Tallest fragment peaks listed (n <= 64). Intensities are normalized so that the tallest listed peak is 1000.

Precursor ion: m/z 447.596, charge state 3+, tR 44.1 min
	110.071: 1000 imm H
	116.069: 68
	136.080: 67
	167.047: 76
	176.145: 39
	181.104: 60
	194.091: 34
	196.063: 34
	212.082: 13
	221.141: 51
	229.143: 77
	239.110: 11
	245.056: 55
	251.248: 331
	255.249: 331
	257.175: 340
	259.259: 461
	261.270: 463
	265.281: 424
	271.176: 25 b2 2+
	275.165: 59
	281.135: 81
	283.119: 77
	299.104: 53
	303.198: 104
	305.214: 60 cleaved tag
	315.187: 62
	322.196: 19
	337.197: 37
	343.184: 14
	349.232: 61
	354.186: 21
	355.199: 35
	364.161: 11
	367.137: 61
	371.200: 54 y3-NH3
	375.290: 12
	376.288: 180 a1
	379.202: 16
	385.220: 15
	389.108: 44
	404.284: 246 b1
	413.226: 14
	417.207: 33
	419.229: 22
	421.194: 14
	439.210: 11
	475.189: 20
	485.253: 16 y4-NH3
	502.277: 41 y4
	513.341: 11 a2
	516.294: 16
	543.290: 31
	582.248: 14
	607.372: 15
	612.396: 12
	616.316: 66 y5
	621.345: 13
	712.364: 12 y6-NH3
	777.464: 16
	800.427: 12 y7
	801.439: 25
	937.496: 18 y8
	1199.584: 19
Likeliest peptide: [TMTpro]-VHALNNVNR [95%]
Calculated mass: 1339.7645 Da | Backbone bonds with an ion: 4 of 8 | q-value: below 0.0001 | Source protein: Utrophin (Utrn, A0A8C2MXZ2) | Position in protein: 87-95 | Taxon: Cricetulus griseus | Residues the ladder does not order: A3-L4, N6-R9

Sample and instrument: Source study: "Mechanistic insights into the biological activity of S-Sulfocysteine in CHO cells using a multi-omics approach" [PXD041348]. This one is from Cricetulus griseus. Conditions of this sample: run type: fraction series; strain: CHO-K1 GS; material: cells; extract: tryptic peptides, high pH reversed-phase fraction; fraction: fraction 3. The proteins had been digested by trypsin. The mass spectrometer was timsTOF Pro.